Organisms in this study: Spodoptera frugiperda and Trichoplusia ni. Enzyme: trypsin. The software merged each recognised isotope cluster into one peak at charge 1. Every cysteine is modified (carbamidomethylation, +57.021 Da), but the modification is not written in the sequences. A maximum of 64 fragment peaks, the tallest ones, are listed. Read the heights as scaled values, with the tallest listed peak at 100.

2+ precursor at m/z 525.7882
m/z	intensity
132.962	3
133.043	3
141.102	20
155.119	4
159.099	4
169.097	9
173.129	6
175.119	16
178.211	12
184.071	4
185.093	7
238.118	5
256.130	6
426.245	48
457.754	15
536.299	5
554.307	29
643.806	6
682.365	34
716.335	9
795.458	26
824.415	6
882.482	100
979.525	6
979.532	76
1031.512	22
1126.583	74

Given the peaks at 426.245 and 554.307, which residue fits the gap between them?
Measured gap 128.062 versus residue mass 128.059: a match to glutamine (Q).

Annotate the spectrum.
- 141.102: a2
- 169.097: b2
- 175.119: y1
- 185.093: int. PS
- 238.118: b3-H2O
- 256.130: b3
- 426.245: y4
- 554.307: y5
- 682.365: y6
- 882.482: y8
- 979.532: y9

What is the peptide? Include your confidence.
APSLQQPGPR, confident, 99%

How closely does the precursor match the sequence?
The error is +0.1 ppm, given a calculated m/z of 525.7882.